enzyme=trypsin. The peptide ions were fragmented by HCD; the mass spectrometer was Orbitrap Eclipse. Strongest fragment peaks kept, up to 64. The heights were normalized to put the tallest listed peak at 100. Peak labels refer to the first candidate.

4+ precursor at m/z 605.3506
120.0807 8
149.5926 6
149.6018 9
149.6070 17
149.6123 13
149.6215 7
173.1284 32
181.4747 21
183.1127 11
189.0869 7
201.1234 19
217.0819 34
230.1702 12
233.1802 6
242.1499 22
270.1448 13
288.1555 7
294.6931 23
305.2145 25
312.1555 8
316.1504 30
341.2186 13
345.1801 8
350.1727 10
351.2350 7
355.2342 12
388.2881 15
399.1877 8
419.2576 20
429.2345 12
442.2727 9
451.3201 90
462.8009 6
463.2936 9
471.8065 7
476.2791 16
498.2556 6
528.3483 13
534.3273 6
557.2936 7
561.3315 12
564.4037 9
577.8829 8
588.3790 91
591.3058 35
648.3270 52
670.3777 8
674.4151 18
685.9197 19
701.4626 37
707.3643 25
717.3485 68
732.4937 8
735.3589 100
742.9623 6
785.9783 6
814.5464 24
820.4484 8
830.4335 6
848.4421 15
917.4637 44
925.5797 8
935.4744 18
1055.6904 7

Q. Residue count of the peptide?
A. The peptide has 17 residues.

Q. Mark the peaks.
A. internal-SL-CO = 173.1284; internal-SL-H2O = 183.1127; internal-SE-CO = 189.0869; internal-SL = 201.1234; internal-SE = 217.0819; internal-LQ = 242.1499; internal-SLS-H2O = 270.1448; internal-SLS = 288.1555; y2(2+) = 294.6931; cleaved tag = 305.2145; internal-SEV = 316.1504; internal-VLQ = 341.2186; y3(2+) = 351.2350; internal-LQL = 355.2342; b1 = 419.2576; internal-ISEV = 429.2345; y1 = 451.3201; y5-NH3(2+) = 463.2936; y5(2+) = 471.8065; b2 = 476.2791; y6(2+) = 528.3483; y7(2+) = 577.8829; y2 = 588.3790; b3 = 591.3058; b4 = 648.3270; y9(2+) = 685.9197; y3 = 701.4626; a5 = 707.3643; b5-H2O = 717.3485; b5 = 735.3589; y11(2+) = 785.9783; y4 = 814.5464; a6 = 820.4484; b6-H2O = 830.4335; b6 = 848.4421; b7-H2O = 917.4637; y5-NH3 = 925.5797; b7 = 935.4744; y6 = 1055.6904

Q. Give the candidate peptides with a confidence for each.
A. {"(+304.21)-NGDGSLSISEVLQLLHK(+304.21)": "secure, 99%"}